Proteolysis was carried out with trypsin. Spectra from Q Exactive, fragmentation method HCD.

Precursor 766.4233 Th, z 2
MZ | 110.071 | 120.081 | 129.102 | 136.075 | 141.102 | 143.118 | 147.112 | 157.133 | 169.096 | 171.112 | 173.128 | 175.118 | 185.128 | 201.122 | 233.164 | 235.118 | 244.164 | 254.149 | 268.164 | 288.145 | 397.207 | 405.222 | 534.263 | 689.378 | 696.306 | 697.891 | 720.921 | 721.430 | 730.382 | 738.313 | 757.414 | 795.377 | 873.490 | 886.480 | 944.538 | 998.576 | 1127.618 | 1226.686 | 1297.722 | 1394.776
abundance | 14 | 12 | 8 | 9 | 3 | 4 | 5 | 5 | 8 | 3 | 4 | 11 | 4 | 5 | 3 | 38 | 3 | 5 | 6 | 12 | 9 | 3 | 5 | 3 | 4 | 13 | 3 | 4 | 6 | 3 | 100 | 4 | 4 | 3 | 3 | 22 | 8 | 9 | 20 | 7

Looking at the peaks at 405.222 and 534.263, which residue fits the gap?
It works out to 129.041, which fits glutamate (E) (residue mass 129.043).

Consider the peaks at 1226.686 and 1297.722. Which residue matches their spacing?
The gap comes to 71.036. The residue that fits is alanine (A), residue mass 71.037.

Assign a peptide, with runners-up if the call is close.
HPAVEPLVLSAWGR (secure)

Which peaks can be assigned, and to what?
175.118 → y1
689.378 → y6
998.576 → y9
1127.618 → y10
1226.686 → y11
1297.722 → y12
1394.776 → y13
697.891 → y13²⁺
235.118 → b2
405.222 → b4
534.263 → b5
288.145 → b3-H2O
757.414 → precursor-H2O²⁺
141.102 → internal PA-CO
143.118 → internal AV-CO
169.096 → internal PA
171.112 → internal AV
173.128 → internal LS-CO
201.122 → internal LS
268.164 → internal PAV
397.207 → internal PAVE
110.071 → immonium H

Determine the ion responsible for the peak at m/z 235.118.
The m/z 235.118 peak is b2, meaning the first 2 residues (HP), charge 1+.